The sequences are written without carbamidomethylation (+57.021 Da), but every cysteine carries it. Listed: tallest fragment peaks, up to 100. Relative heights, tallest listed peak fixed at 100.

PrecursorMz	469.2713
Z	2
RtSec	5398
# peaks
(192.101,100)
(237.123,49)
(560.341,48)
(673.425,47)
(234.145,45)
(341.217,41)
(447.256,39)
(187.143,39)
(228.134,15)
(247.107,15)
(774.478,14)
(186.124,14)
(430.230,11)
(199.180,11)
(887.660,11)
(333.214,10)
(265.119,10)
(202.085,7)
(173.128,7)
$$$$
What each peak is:
m/z 228.134: internal IN
m/z 234.145: y(2)+
m/z 237.123: a(2)+
m/z 247.107: b(2)-H2O+
m/z 265.119: b(2)+
m/z 333.214: y(3)+
m/z 341.217: internal IIN
m/z 430.230: y(4)-NH3+
m/z 447.256: y(4)+
m/z 560.341: y(5)+
m/z 673.425: y(6)+
m/z 774.478: y(7)+
Interpretation: YTIINVSK (99%)
Chemical formula: C43H72N10O13
Theoretical neutral mass: 936.5280 Da
Cleavages seen: 6 of 7
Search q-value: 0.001
Precursor neutral mass: 936.528 Da
Residues whose order the peaks leave open: S7-K8

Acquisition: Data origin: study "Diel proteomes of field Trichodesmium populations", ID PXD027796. Sample conditions: organism: Trichodesmium; material: colonies of mixed morphology; setting: open ocean surface, subtropical Atlantic; extract: SDS protein extract, tryptic digest. Proteins were proteolysed with trypsin. The instrument was Q Exactive HF.